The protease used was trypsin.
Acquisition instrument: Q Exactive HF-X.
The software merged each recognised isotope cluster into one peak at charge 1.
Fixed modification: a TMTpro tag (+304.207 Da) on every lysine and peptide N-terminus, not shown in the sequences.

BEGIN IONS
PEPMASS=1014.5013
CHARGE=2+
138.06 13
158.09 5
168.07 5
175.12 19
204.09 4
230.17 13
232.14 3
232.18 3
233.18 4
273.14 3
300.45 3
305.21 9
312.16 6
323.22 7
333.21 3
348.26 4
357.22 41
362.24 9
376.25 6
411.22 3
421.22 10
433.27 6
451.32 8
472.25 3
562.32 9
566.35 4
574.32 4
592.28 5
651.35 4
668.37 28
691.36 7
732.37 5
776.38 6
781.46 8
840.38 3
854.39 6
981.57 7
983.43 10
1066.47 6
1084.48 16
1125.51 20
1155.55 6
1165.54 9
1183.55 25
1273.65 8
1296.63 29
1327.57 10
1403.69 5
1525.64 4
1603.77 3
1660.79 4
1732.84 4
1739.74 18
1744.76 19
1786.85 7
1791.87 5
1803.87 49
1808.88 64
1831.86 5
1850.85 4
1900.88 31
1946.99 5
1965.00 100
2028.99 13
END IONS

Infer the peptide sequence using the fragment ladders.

The neutral mass calculated from the precursor m/z 1014.5013 and charge 2+ is 2026.988 Da.

y ladder, starting at 19.018 for water plus a proton, read from the C-terminus:
y1 175.12: +156.10 = R
y3 421.22: +246.10 = a mass that would fit M(+15.99) + V
y(n) 732.37: +311.15 = unidentified residues
MH+ exceeds the last y ion by 1295.63, corresponding to unidentified residues

In the b series, reading runs from the N-terminus and begins at a proton (1.007):
b1 362.24: +361.23 = G with the terminal +304.21
b2 433.27: +71.03 = A
b3 562.32: +129.05 = E
b4 691.36: +129.04 = E
b5 854.39: +163.03 = M(+31.99)
b6 983.43: +129.04 = E
b7 1084.48: +101.05 = T
b8 1183.55: +99.07 = V
b9 1296.63: +113.08 = L/I

That gives GAEEM(+31.99)ETVL[gap 311.15][gap 246.10]R; these steps do not settle the rest. Read L as L or I.

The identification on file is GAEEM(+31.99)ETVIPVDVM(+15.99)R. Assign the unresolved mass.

PVD accounts for the 311.15 gap (calc. 311.148).
VM(+15.99) accounts for the 246.10 gap (calc. 246.104).
Peptide mass: 2026.988 Da (calculated).

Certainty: 0.90
Peak annotations:
| m/z | ion |
|---|---|
| 175.12 | y1 |
| 421.22 | y3 |
| 732.37 | y6 |
| 362.24 | b1 |
| 433.27 | b2 |
| 562.32 | b3 |
| 691.36 | b4 |
| 854.39 | b5 |
| 983.43 | b6 |
| 1084.48 | b7 |
| 1183.55 | b8 |
| 1296.63 | b9 |
| 158.09 | y1-17 |
| 357.22 | y3-64 |
| 472.25 | y4-64 |
| 668.37 | y6-64 |
| 781.46 | y7-64 |
| 981.57 | y9-64 |
| 1273.65 | y11-64 |
| 1066.47 | b7-18 |
| 1165.54 | b8-18 |
| 1155.55 | a8 |
| 312.16 | int PVD |
| 411.22 | int PVDV |
| 305.21 | cleaved tag |